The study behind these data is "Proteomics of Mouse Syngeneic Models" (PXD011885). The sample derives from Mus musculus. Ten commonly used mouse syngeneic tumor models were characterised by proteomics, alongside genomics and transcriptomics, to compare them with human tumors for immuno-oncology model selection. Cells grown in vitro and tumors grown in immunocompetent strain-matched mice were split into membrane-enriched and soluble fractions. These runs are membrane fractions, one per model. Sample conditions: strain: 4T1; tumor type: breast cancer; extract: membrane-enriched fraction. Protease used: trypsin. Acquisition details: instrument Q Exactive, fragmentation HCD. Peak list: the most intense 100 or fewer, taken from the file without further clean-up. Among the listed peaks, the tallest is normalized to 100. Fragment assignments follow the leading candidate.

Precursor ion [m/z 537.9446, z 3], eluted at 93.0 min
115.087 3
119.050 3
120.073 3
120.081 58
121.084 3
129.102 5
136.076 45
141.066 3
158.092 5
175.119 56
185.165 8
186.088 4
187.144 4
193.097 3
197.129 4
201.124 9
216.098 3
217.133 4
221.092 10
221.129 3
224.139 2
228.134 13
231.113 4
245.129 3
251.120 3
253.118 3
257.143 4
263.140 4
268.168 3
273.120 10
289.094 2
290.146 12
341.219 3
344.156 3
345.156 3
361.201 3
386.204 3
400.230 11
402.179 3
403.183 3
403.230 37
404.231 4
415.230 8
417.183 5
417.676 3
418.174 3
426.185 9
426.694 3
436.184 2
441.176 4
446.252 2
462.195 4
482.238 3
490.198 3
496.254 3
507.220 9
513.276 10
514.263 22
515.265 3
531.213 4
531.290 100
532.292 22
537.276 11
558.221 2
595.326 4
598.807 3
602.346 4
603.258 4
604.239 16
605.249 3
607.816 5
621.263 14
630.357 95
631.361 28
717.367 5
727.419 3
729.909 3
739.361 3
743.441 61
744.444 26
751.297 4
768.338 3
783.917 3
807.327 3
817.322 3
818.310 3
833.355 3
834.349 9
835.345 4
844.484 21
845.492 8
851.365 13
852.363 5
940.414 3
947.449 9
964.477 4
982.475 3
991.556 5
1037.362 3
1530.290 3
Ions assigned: 175.119 = y1; 290.146 = y2; 403.230 = y3; 531.290 = y4; 630.357 = y5; 743.441 = y6; 844.484 = y7; 991.556 = y8; 221.092 = b2; 436.184 = b4; 507.220 = b5; 621.263 = b6; 768.338 = b7; 158.092 = y1-NH3; 273.120 = y2-NH3; 386.204 = y3-NH3; 513.276 = y4-H2O; 514.263 = y4-NH3; 257.143 = y4-H2O++; 418.174 = b4-H2O; 490.198 = b5-NH3; 603.258 = b6-H2O; 604.239 = b6-NH3; 851.365 = b8-H2O; 193.097 = a2; 186.088 = internal NA; 216.098 = internal TN; 228.134 = internal VQ; 341.219 = internal LVQ; 344.156 = internal GTNA; 120.081 = imm(F); 136.076 = imm(Y); 121.084 = imm(F) iso1; 404.231 = y3 iso1; 515.265 = y4-NH3 iso1; 532.292 = y4 iso1; 631.361 = y5 iso1; 744.444 = y6 iso1; 845.492 = y7 iso1; 852.363 = b8-H2O iso1
ID: YGTNANFTLVQLDR, 99%
Molecular formula: C71H110N20O23 | Calculated mass: 1610.8053 Da | Matched intensity: 75% | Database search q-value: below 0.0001